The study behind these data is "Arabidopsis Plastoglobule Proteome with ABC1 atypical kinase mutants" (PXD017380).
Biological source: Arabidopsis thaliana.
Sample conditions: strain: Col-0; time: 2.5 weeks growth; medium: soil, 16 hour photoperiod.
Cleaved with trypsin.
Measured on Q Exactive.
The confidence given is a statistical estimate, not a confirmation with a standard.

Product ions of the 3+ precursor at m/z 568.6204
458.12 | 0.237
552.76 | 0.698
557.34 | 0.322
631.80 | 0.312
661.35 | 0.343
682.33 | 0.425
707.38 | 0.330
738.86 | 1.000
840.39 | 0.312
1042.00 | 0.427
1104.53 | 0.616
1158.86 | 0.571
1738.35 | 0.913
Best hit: NILTSAPDGNREAAM(ox)K [probable, 90%]
Monoisotopic mass: 1702.8308 Da; Precursor error: +5.0 ppm; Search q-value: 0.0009; Measured neutral mass: 1702.839 Da; Residues the ladder does not order: N1-I2, S5-A6, P7-K16
Identified fragments:
552.76	y10++
631.80	y12++
661.35	b13-H2O++
682.33	y13++
738.86	y14++
1104.53	y10